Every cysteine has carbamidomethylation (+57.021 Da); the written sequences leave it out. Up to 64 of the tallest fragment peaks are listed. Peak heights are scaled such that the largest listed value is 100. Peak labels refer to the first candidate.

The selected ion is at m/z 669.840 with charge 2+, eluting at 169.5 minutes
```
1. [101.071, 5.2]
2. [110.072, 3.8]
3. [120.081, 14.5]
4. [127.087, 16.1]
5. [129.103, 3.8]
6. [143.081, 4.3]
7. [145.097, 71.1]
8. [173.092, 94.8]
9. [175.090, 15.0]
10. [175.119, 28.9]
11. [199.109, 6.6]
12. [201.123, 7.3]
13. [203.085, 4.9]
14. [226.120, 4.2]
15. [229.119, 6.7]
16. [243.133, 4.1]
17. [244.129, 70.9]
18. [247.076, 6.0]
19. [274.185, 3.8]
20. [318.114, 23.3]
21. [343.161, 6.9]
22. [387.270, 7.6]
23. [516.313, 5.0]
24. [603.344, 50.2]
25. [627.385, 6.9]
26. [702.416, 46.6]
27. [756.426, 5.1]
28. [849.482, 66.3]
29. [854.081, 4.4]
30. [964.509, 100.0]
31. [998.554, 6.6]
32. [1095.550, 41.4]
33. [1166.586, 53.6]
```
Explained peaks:
120.081 → immonium F
143.081 → int AA
145.097 → a2
173.092 → b2
175.090 → int AM-CO
175.119 → y1
203.085 → int AM
226.120 → b3-H2O
243.133 → int EL
244.129 → b3
247.076 → int MD
274.185 → y2
318.114 → int AMD
387.270 → y3
516.313 → y4
603.344 → y5
702.416 → y6
849.482 → y7
964.509 → y8
1095.550 → y9
1166.586 → y10
Match: TAAMDFVSELVR
Confidence: secure, 99%
PTMs: none
Elemental formula: C58H95N15O19S
Bond coverage: 10 of 11
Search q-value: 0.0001
Precursor neutral mass: 1337.665 Da
Order not shown by the fragments: T1-A2

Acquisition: Digestion was done with trypsin. Measured on Q Exactive.